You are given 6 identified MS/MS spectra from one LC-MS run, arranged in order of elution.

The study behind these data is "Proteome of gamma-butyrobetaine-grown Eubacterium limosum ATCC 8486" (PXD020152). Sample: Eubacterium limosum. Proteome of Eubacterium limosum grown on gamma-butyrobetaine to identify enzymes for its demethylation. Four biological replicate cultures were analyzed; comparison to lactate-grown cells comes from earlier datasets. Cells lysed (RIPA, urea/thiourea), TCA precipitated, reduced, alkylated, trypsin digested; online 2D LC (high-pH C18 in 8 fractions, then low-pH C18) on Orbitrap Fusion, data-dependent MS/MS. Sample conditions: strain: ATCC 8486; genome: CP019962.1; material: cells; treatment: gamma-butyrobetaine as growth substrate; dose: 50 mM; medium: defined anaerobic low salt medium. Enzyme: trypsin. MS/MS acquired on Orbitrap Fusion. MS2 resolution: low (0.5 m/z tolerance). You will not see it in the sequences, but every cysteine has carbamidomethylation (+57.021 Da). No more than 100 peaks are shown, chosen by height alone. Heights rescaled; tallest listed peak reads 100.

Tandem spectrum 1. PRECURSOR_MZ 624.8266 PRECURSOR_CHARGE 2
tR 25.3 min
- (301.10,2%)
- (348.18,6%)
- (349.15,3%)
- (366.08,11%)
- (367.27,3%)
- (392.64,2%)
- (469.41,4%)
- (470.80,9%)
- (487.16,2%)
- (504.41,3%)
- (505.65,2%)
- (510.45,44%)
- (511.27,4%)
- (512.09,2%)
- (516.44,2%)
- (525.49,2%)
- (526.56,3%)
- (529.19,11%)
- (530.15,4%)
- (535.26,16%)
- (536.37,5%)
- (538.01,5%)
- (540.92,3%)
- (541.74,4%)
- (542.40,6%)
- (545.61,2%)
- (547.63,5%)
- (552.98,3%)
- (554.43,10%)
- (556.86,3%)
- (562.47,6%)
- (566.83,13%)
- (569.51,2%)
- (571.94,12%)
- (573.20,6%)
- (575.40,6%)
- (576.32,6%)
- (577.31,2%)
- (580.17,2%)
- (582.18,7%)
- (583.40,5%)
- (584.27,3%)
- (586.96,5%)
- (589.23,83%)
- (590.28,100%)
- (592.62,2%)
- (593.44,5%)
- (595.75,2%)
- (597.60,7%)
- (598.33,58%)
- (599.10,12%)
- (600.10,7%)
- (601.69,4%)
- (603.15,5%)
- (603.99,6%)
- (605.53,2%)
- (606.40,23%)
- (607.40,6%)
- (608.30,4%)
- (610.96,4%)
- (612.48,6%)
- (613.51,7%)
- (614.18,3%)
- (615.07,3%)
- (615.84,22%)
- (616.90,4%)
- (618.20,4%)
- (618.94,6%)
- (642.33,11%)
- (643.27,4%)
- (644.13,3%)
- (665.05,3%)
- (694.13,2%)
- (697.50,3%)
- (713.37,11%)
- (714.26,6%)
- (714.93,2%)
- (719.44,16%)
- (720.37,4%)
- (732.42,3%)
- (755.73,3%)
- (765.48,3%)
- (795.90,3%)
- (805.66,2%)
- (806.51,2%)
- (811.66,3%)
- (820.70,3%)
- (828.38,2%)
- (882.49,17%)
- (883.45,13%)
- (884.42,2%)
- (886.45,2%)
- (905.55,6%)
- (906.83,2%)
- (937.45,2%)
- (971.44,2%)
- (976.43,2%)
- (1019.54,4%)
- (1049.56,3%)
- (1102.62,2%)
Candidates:
  DIHYIAPYQK via the M+1 peak (90%)
Modified residues: none
Cleavages seen: 6 of 9
Neutral mass: 1247.639 Da (M+1 peak)
Peak labels:
348.18 → b3-H2O+
366.08 → b3+
367.27 → b3+ 13C
510.45 → y8++
529.19 → b4+
530.15 → b4+ 13C
535.26 → y4+
536.37 → y4+ 13C
566.83 → y9++
606.40 → y5+
607.40 → y5+ 13C
642.33 → b5+
643.27 → b5+ 13C
713.37 → b6+
714.26 → b6+ 13C
719.44 → y6+
720.37 → y6+ 13C
882.49 → y7+
883.45 → y7+ 13C
1019.54 → y8+

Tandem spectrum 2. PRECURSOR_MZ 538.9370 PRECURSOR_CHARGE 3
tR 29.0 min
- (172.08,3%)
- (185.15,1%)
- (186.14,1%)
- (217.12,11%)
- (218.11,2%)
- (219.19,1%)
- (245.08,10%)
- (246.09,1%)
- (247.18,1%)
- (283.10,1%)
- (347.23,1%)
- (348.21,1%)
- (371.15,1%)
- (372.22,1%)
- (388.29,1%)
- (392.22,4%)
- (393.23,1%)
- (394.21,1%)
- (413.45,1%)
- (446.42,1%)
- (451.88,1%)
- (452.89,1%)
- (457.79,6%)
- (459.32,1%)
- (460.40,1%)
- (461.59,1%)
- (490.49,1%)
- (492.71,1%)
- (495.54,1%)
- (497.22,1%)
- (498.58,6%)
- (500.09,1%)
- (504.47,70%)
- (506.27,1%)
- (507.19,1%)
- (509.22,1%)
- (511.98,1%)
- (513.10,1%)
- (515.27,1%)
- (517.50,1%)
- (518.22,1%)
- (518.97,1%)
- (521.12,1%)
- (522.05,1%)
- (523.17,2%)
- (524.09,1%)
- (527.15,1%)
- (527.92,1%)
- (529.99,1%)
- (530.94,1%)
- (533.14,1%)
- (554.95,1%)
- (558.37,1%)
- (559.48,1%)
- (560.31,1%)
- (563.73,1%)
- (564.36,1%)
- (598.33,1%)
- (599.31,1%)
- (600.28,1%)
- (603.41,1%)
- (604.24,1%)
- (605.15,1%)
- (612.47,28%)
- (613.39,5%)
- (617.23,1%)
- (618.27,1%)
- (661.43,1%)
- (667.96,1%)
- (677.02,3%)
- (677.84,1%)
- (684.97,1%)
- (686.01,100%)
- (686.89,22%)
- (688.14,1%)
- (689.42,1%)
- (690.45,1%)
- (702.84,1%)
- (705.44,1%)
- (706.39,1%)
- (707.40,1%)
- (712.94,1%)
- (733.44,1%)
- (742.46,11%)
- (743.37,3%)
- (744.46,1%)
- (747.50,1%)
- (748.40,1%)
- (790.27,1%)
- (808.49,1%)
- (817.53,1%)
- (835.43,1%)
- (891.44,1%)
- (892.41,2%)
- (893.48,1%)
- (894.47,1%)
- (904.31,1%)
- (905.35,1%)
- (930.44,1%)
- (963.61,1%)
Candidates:
  MIFPDGENLTGHVGK (90%)
Modified residues: none
Precursor error: +1.2 ppm
Cleavages seen: 3 of 14
Neutral mass: 1613.789 Da
Peak labels:
217.12 → a2+
245.08 → b2+
392.22 → b3+
393.23 → b3+ 13C
457.79 → y13+++
612.47 → y12++
677.02 → y13-H2O++
686.01 → y13++
742.46 → y14++

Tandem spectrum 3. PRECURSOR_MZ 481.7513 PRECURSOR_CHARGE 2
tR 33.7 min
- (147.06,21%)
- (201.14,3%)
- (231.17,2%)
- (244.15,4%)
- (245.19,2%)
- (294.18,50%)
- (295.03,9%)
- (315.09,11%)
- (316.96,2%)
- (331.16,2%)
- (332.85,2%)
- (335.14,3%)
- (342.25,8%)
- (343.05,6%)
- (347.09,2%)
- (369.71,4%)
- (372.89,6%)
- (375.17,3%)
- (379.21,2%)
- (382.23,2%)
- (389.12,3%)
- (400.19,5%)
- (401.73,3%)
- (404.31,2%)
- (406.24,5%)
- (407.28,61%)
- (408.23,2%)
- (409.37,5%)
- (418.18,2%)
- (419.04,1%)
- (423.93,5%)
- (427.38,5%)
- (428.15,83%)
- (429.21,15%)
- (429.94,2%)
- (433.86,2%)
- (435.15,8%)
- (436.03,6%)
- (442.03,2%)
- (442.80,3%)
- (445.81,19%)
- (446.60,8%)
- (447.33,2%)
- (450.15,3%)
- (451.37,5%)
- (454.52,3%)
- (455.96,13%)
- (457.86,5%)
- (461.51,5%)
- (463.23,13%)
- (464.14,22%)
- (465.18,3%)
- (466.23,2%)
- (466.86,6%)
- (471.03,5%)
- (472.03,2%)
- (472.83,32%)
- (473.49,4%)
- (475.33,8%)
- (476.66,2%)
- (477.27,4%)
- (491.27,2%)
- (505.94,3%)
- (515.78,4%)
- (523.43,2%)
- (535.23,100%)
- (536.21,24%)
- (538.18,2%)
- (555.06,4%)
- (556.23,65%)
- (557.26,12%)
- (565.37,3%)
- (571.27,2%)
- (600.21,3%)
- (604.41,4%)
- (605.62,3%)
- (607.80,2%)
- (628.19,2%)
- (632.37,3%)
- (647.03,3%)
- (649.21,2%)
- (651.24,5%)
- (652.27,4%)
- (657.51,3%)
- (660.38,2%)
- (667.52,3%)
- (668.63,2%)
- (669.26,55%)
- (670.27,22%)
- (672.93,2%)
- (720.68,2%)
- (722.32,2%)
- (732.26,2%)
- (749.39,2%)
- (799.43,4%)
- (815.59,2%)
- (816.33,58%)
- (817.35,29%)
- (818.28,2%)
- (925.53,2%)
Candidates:
  DQAIQLFQ (99%)
Modified residues: none
Precursor error: +1.2 ppm
Cleavages seen: 6 of 7
Protein: 3-dehydroquinate synthase (aroB, A0AAC9QQY9)
Taxon: Eubacterium limosum
Neutral mass: 961.488 Da
Peak labels:
147.06 → y1+
244.15 → b2+
294.18 → y2+
315.09 → b3+
400.19 → a4+
407.28 → y3+
408.23 → y3+ 13C
428.15 → b4+
429.21 → b4+ 13C
472.83 → precursor-H2O++
535.23 → y4+
536.21 → y4+ 13C
556.23 → b5+
557.26 → b5+ 13C
651.24 → b6-H2O+
669.26 → b6+
670.27 → b6+ 13C
799.43 → b7-NH3+
816.33 → b7+
817.35 → b7+ 13C

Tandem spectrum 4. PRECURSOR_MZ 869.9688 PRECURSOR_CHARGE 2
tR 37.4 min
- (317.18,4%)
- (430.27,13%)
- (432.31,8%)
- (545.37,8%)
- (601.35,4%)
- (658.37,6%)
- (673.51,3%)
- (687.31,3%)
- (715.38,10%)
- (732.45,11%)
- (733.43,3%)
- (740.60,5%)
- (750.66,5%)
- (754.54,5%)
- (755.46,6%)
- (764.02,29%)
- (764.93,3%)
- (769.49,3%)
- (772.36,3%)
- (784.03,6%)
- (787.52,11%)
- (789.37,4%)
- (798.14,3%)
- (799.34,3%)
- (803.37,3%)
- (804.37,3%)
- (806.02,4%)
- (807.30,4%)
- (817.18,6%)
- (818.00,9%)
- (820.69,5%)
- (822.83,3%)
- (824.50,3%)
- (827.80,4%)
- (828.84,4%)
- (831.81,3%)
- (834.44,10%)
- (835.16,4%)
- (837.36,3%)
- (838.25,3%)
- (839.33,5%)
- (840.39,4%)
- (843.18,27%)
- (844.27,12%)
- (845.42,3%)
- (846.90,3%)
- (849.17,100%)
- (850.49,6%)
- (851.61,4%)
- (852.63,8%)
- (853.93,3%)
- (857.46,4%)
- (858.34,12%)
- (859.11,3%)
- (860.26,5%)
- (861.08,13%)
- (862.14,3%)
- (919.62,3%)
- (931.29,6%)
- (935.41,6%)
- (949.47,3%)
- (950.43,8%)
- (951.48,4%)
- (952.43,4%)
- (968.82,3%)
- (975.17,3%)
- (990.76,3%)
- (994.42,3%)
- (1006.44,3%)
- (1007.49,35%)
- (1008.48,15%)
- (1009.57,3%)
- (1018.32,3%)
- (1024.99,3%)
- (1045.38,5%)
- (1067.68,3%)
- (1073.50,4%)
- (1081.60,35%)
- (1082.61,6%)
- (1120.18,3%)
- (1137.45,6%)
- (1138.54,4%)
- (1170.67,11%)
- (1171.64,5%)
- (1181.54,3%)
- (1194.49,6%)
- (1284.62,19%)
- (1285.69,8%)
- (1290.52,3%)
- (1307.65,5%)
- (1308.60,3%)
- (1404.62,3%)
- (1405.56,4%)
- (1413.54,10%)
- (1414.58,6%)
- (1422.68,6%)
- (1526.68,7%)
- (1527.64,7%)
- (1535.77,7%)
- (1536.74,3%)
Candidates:
  VILENYGYEILDLGK (99%)
Modified residues: none
Precursor error: +2.4 ppm
Cleavages seen: 12 of 14
Neutral mass: 1737.923 Da
Peak labels:
317.18 → y3+
432.31 → y4+
545.37 → y5+
658.37 → y6+
715.38 → b6-NH3+
732.45 → b6+
733.43 → b6+ 13C
764.02 → y13++
769.49 → y7-H2O+
772.36 → b7-NH3+
787.52 → y7+
789.37 → b7+
861.08 → precursor-H2O++
935.41 → b8-NH3+
952.43 → b8+
1007.49 → y9+
1008.48 → y9+ 13C
1081.60 → b9+
1082.61 → b9+ 13C
1170.67 → y10+
1171.64 → y10+ 13C
1284.62 → y11+
1285.69 → y11+ 13C
1307.65 → b11+
1308.60 → b11+ 13C
1413.54 → y12+
1414.58 → y12+ 13C
1422.68 → b12+
1535.77 → b13+
1536.74 → b13+ 13C

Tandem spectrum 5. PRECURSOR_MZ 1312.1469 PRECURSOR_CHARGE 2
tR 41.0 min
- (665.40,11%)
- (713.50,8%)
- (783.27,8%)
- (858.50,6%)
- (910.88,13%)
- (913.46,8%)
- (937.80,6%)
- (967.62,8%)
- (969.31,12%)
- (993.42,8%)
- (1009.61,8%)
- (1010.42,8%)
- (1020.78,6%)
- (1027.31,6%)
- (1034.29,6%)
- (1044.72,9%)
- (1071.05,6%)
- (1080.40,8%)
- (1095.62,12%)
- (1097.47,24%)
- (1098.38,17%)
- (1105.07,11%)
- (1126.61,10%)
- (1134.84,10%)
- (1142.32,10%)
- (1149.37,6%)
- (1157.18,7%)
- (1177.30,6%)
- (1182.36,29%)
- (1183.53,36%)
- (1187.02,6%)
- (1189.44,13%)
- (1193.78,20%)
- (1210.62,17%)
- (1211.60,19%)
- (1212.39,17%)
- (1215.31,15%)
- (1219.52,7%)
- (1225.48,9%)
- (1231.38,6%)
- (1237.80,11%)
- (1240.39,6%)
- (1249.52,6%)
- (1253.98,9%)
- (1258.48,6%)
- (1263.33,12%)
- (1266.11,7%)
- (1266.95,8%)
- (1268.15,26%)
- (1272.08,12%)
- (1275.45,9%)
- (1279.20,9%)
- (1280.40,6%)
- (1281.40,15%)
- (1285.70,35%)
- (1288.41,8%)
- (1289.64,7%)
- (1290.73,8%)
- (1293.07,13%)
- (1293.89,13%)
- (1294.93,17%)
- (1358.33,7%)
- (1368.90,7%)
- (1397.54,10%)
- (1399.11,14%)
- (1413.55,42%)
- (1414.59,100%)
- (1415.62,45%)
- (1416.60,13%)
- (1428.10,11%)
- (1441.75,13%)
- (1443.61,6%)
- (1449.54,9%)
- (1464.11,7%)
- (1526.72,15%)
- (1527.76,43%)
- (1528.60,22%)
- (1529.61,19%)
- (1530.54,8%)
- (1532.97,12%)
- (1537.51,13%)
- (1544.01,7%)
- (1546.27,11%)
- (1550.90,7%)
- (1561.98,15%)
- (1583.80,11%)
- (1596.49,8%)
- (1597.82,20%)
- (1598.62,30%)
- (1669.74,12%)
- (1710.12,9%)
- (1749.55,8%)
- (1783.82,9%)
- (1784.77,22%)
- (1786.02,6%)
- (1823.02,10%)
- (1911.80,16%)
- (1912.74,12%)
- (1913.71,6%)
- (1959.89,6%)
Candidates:
  LLDEAGLQDAAICASSDLDEYLIK (90%)
Modified residues: only the fixed ones
Precursor error: +2.2 ppm
Cleavages seen: 7 of 23
Neutral mass: 2622.279 Da
Peak labels:
665.40 → y5+
1009.61 → b10-NH3+
1080.40 → b11-NH3+
1095.62 → y9+
1097.47 → b11+
1098.38 → b11+ 13C
1182.36 → y10+
1210.62 → b12+
1413.55 → y12+
1441.75 → b14+
1526.72 → y13+
1597.82 → y14+ or b16-H2O+
1598.62 → b16-NH3+
1783.82 → y16+
1911.80 → y17+
1912.74 → y17+ 13C

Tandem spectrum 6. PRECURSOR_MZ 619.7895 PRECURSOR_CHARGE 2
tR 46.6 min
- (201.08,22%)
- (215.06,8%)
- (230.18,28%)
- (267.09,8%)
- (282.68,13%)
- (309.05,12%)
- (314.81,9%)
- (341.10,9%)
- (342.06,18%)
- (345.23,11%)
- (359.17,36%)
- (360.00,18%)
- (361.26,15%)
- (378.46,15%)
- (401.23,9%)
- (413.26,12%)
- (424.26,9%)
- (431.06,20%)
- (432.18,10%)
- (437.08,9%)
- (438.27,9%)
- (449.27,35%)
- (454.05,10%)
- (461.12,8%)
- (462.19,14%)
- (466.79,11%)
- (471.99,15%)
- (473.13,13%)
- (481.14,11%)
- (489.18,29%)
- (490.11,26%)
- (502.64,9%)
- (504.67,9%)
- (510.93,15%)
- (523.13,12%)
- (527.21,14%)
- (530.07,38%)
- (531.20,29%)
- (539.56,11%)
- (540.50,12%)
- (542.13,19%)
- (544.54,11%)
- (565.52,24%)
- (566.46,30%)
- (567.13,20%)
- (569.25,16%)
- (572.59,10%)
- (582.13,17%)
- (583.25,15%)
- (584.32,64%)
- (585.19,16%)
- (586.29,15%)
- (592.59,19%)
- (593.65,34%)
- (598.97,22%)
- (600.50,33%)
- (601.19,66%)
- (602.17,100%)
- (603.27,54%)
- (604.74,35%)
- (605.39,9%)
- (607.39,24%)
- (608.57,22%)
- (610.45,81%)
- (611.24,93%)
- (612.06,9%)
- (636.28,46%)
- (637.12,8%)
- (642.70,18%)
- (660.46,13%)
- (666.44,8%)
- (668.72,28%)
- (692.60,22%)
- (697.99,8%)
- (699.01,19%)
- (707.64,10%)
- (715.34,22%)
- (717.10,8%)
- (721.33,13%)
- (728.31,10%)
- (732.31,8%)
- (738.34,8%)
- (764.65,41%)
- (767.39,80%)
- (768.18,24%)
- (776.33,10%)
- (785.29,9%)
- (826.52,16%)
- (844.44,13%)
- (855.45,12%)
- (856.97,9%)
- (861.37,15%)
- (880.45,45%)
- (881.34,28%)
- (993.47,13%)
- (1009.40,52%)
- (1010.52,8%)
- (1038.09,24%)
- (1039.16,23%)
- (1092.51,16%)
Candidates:
  NDEIMFGADVK (99%)
Modified residues: none
Precursor error: -0.4 ppm
Cleavages seen: 8 of 10
Neutral mass: 1237.564 Da
Peak labels:
230.18 → b2+
341.10 → b3-H2O+
342.06 → b3-NH3+
359.17 → b3+
361.26 → y3+
489.18 → y5+
610.45 → precursor-H2O++
636.28 → y6+
637.12 → y6+ 13C
732.31 → b6-H2O+
767.39 → y7+
861.37 → b8-NH3+
880.45 → y8+
881.34 → y8+ 13C
993.47 → b9+
1009.40 → y9+
1010.52 → y9+ 13C
1092.51 → b10+